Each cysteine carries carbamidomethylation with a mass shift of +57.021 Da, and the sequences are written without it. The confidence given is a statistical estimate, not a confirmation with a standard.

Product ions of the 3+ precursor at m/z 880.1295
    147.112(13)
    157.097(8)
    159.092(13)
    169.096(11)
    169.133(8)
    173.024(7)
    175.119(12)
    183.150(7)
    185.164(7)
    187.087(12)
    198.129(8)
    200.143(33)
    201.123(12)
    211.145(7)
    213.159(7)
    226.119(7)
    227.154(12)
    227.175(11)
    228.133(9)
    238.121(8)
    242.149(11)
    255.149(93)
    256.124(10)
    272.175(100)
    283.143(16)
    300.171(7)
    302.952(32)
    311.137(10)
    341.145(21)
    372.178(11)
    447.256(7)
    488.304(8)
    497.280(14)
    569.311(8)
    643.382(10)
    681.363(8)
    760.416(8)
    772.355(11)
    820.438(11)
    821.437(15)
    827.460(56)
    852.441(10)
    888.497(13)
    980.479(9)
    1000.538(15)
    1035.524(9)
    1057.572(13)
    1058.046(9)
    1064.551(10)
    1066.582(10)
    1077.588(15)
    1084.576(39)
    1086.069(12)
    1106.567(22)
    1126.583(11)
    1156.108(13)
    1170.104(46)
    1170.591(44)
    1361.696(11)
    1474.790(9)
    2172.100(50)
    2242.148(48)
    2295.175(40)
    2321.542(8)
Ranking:
1. WLPAGDALLQMITIHLPSPVTAQK with a calcium ion in place of two protons (+37.947 Da); the site is not settled, 40%
2. another sequence or form, 60%
Observed mass: 2637.367 Da
Assigned peaks: {"y_1": 147.112, "y_4": 447.256, "y_6": 643.382, "y_8": 827.460, "y_10": 1077.588, "y_20^2": 1086.069, "y_21": 2242.148, "y_22^2": 1170.104, "b_2": 300.171, "a_2": 272.175, "PAG internal": 226.119, "imm. W": 159.092}

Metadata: The sample was obtained from Cricetulus griseus. The peptides result from digestion with trypsin. Which instrument? Q Exactive HF. Processing: isotope clusters collapsed and converted to charge 1; other peaks left as measured.